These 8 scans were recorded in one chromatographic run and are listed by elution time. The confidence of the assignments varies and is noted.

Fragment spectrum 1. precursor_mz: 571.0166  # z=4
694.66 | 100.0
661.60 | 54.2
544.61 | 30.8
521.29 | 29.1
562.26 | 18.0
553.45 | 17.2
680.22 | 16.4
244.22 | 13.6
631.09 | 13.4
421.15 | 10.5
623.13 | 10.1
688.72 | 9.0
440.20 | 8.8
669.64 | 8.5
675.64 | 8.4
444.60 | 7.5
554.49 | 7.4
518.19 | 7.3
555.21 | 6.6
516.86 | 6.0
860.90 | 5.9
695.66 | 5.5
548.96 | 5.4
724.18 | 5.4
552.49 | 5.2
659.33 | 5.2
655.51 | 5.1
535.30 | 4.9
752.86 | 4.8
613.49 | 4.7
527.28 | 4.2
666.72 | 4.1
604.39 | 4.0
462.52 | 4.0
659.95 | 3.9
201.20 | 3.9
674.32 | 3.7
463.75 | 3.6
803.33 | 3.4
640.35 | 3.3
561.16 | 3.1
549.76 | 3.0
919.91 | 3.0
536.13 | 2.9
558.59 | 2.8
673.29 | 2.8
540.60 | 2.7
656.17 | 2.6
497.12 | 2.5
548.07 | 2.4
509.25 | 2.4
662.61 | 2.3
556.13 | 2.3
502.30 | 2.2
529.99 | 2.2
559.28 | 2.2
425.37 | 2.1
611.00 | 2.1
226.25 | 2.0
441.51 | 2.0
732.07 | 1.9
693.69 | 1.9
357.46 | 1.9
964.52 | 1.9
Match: AEVDM(ox)DTDAPQVSHKPGGE(cam)PK
ID confidence: very low, 20%
Lower-ranked matches: AEVDM(ox)DTD(cam)APQVSHKPGGEPK (very low, 15%); AEVDM(ox)DTDAPQVSH(cam)KPGGEPK (very low, 10%); AEVDM(ox)D(cam)TDAPQVSHKPGGEPK (very low, 10%); something unlisted (low, 45%)
Marked peaks under the best match: 201.20 -> b2; 244.22 -> y2; 440.20 -> y12^3; 544.61 -> y5; 562.26 -> b5; 611.00 -> y11^2; 623.13 -> y17^3; 661.60 -> y18^3; 680.22 -> b19^3; 688.72 -> b13^2 or y19-18^3; 694.66 -> y19^3 or y13^2

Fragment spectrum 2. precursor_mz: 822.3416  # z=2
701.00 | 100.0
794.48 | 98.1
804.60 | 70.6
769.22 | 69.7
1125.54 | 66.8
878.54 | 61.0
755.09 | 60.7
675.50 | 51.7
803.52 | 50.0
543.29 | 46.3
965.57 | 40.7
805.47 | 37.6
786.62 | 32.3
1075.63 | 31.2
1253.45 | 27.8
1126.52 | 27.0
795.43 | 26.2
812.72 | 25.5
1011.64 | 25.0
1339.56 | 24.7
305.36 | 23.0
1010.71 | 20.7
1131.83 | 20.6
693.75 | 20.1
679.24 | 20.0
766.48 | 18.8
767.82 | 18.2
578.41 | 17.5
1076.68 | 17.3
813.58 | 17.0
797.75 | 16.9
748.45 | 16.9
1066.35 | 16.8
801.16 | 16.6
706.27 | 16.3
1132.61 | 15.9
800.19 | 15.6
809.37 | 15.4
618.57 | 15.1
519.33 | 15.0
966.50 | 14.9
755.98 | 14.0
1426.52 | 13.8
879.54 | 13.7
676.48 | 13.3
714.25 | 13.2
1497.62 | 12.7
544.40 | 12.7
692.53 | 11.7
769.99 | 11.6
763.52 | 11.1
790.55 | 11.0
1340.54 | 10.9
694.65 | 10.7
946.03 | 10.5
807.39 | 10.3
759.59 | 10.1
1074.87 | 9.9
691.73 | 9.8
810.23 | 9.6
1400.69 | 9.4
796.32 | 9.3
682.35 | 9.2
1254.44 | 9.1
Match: DQFQC(cam)SN(deam)GQC(cam)LSAK
ID confidence: high, 98%
Lower-ranked matches: -
Marked peaks: 305.36 -> y3; 519.33 -> b4; 578.41 -> y5; 679.24 -> b5; 701.00 -> y12^2; 706.27 -> y6; 748.45 -> b6-18; 763.52 -> y7; 766.48 -> b6; 878.54 -> y8; 879.54 -> y8 M+1; 965.57 -> y9; 966.50 -> y9 M+1; 1066.35 -> b9; 1125.54 -> y10; 1126.52 -> y10 M+1; 1253.45 -> y11; 1254.44 -> y11 M+1; 1339.56 -> b11; 1340.54 -> b11 M+1; 1400.69 -> y12; 1426.52 -> b12; 1497.62 -> b13

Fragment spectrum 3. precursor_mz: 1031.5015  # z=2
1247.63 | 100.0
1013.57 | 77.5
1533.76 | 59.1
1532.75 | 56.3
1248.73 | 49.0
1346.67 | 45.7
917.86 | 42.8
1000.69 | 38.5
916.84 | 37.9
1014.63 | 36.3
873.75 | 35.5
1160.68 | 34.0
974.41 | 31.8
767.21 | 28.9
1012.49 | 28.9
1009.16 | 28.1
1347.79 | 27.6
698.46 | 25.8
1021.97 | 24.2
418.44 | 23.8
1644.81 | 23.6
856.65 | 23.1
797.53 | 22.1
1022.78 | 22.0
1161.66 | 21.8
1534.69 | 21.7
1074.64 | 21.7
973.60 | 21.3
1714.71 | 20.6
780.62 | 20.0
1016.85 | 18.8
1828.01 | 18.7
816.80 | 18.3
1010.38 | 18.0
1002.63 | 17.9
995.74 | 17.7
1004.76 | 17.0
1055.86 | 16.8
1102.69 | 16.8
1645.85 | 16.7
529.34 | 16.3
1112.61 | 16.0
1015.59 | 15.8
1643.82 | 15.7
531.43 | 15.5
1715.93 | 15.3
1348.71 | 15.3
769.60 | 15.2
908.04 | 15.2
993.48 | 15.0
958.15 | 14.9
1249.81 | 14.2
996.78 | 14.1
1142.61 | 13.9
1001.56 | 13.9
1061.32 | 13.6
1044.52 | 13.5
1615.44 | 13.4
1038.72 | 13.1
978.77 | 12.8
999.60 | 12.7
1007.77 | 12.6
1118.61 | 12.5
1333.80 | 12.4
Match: DISNVGEVSC(cam)GSSHTIALSK at M+1
ID confidence: high, 99%
Lower-ranked matches: -
Marked peaks: 418.44 -> y4; 529.34 -> b5; 531.43 -> y5; 698.46 -> b7-17; 767.21 -> y15^2; 769.60 -> y7; 797.53 -> b8-17; 816.80 -> y16^2; 856.65 -> y8; 873.75 -> y17^2; 916.84 -> y18^2; 958.15 -> b19^2; 973.60 -> y19^2; 1000.69 -> y10; 1001.56 -> y10 M+1; 1021.97 -> precursor-18^2; 1044.52 -> b10-17; 1118.61 -> b11; 1142.61 -> y11-18; 1160.68 -> y11; 1161.66 -> y11 M+1; 1247.63 -> y12; 1248.73 -> y12 M+1; 1346.67 -> y13; 1347.79 -> y13 M+1; 1532.75 -> y15; 1533.76 -> y15 M+1; 1643.82 -> b16; 1714.71 -> b17; 1828.01 -> b18

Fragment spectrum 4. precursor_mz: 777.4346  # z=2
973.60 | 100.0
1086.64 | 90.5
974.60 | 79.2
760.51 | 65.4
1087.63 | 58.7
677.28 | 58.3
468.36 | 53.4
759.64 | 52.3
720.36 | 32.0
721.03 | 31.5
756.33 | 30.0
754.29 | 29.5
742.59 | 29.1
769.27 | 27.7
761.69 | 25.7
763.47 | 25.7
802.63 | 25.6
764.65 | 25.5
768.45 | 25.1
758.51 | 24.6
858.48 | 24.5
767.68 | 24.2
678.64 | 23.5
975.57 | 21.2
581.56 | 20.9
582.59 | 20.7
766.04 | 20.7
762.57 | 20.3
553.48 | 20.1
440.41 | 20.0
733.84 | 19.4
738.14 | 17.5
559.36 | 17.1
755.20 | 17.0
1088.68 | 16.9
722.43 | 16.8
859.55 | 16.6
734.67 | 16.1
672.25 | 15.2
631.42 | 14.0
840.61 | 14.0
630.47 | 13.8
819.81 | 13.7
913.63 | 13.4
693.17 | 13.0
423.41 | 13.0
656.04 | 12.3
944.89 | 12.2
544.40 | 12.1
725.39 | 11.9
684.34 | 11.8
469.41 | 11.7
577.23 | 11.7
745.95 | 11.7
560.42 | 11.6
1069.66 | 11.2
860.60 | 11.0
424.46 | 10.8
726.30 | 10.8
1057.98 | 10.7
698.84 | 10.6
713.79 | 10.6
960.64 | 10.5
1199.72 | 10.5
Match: LGIAILN(deam)GGNAGVQQK
ID confidence: low, 45%
Lower-ranked matches: LGIAILNGGN(deam)AGVQQK (very low, 25%); LGIAILNGGNAGVQQ(deam)K (very low, 5%); LGIAILNGGNAGVQ(deam)QK (very low, 5%); something unlisted (very low, 20%)
Marked peaks under the best match: 440.41 -> a5; 468.36 -> b5; 469.41 -> b5 M+1; 553.48 -> a6; 559.36 -> y5; 581.56 -> b6; 630.47 -> y6; 721.03 -> y15^2; 768.45 -> precursor-18^2; 858.48 -> y9; 859.55 -> y9 M+1; 973.60 -> y10; 974.60 -> y10 M+1; 1086.64 -> y11; 1087.63 -> y11 M+1; 1199.72 -> y12

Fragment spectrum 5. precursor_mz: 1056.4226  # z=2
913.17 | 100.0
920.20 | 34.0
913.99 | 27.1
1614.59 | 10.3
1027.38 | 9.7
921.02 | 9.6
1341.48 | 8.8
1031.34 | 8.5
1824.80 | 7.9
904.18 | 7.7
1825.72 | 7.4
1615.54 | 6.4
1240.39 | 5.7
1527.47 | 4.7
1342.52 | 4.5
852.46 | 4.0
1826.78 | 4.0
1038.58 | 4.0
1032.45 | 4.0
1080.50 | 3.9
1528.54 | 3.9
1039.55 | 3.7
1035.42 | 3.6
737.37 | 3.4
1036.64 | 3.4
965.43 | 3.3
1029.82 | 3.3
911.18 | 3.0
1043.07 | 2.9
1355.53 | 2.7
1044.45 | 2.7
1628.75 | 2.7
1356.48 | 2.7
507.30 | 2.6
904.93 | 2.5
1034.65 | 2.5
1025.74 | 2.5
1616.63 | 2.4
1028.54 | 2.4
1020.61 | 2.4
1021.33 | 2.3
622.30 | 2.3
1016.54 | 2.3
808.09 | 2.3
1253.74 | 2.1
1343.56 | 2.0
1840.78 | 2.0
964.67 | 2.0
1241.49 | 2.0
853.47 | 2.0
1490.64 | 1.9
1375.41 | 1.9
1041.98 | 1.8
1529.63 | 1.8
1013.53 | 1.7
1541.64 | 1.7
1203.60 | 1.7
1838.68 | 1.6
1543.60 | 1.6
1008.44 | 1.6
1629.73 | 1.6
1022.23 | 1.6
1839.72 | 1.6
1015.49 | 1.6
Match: C(pam)IPISWTC(cam)DLDDDC(cam)GDR
ID confidence: medium, 75%
Lower-ranked matches: something unlisted (very low, 25%)
Marked peaks: 507.30 -> y4; 622.30 -> y5; 737.37 -> y6; 808.09 -> y13^2; 852.46 -> y7; 853.47 -> y7 M+1; 913.17 -> y15^2; 965.43 -> y8; 1080.50 -> y9; 1240.39 -> y10; 1241.49 -> y10 M+1; 1341.48 -> y11; 1342.52 -> y11 M+1; 1490.64 -> b12; 1527.47 -> y12; 1528.54 -> y12 M+1; 1614.59 -> y13; 1615.54 -> y13 M+1; 1824.80 -> y15; 1825.72 -> y15 M+1

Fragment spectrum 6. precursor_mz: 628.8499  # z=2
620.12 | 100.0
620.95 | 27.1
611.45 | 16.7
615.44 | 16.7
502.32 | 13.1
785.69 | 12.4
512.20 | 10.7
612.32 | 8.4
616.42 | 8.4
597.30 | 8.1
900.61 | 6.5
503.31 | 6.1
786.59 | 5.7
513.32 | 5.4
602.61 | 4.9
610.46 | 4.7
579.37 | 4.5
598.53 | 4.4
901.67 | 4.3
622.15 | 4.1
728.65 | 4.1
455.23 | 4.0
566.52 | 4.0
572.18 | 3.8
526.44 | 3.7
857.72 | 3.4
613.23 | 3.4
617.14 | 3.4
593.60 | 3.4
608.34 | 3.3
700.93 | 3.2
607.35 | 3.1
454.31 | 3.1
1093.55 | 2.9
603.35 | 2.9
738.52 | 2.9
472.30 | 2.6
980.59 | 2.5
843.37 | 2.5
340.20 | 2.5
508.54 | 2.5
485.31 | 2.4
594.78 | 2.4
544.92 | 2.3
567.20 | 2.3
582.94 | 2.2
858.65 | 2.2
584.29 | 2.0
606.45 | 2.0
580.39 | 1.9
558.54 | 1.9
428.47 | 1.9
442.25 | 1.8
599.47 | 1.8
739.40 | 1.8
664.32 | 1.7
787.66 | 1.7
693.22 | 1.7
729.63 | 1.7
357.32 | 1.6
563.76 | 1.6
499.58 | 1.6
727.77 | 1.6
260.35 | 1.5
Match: QN(deam)LDGLLNQLK
ID confidence: fairly high, 85%
Lower-ranked matches: something unlisted (very low, 15%)
Marked peaks: 340.20 -> b3-17; 454.31 -> b4-18; 455.23 -> b4-17; 472.30 -> b4; 485.31 -> y4-17; 502.32 -> y4; 512.20 -> b5-17; 615.44 -> y5; 616.42 -> y5 M+1; 620.12 -> precursor-18^2; 728.65 -> y6; 729.63 -> y6 M+1; 738.52 -> b7-17; 739.40 -> b7-17 M+1; 785.69 -> y7; 786.59 -> y7 M+1; 900.61 -> y8; 901.67 -> y8 M+1; 980.59 -> b9-17; 1093.55 -> b10-17

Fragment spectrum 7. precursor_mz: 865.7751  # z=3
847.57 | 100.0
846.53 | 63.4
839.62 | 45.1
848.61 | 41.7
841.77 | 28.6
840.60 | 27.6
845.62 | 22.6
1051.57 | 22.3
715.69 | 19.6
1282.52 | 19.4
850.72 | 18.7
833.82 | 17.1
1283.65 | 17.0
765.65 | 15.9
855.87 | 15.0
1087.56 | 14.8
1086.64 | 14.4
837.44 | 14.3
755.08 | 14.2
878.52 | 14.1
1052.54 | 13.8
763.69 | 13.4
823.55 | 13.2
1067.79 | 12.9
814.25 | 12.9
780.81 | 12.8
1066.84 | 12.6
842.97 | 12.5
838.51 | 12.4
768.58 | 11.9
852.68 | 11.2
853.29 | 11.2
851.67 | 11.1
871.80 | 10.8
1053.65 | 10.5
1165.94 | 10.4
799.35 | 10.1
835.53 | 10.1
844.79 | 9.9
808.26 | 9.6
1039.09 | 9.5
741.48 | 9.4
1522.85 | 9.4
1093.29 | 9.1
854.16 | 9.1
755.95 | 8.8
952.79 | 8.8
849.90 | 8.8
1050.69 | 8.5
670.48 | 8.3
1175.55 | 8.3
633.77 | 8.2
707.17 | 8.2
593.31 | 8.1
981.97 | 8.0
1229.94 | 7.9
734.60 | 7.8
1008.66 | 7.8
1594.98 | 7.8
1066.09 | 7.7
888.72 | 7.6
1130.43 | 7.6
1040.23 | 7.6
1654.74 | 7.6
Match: VTVEDQNDNAPVFVNLPYYAVVK at M+1
ID confidence: very low, 35%
Lower-ranked matches: VTVEDQN(deam)DNAPVFVNLPYYAVVK (very low, 20%); VTVEDQNDN(deam)APVFVNLPYYAVVK (very low, 10%); VTVEDQ(deam)NDNAPVFVNLPYYAVVK (very low, 5%); something unlisted (very low, 30%)
Marked peaks under the best match: 715.69 -> b13^2; 755.08 -> y13^2; 839.62 -> y7; 840.60 -> y7 M+1; 847.57 -> y15^2; 878.52 -> b16^2; 952.79 -> y8; 1008.66 -> b18^2; 1066.84 -> y9; 1086.64 -> b10; 1165.94 -> y10; 1175.55 -> b21^2; 1282.52 -> b12; 1283.65 -> b12 M+1

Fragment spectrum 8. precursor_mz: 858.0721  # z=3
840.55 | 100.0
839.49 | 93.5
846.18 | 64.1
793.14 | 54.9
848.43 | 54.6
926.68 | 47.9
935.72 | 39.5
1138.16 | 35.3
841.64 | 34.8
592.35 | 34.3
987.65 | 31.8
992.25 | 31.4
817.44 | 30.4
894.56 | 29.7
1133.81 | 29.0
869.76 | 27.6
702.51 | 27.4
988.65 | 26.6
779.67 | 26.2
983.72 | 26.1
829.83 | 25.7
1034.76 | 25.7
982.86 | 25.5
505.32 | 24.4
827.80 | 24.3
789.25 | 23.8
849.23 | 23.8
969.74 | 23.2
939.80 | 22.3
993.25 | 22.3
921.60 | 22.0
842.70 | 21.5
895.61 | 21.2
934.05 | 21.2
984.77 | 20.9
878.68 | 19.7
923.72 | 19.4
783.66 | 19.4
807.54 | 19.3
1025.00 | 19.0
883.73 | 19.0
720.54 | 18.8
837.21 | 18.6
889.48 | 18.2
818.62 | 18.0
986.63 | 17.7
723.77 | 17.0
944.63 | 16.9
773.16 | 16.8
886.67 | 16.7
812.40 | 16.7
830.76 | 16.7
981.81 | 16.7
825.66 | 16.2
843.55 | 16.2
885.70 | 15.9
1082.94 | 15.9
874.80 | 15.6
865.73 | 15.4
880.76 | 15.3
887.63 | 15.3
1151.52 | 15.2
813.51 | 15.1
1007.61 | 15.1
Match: TSVTSLLDGLSQ(deam)AFGEASSQSGGTDR
ID confidence: medium, 65%
Lower-ranked matches: TSVTSLLDGLSQAFGEASSQSGGTDR at M+1 (very low, 20%); something unlisted (very low, 15%)
Marked peaks under the best match: 505.32 -> y5; 592.35 -> y6; 702.51 -> b7; 720.54 -> y7; 807.54 -> y8; 817.44 -> b8; 818.62 -> b8 M+1; 878.68 -> y18^2; 883.73 -> b18^2; 894.56 -> y9; 895.61 -> y9 M+1; 987.65 -> b10; 1034.76 -> b21^2; 1151.52 -> y12

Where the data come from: Species sampled: Mus musculus. Recorded for this sample: run type: fraction series; material: brain; extract: whole proteome, in-gel tryptic digest; fraction: 1. Proteins were proteolysed with trypsin. Spectra were acquired by CID fragmentation; the instrument was LTQ Orbitrap. Fragments were measured at unit resolution, so match them within 0.5 m/z.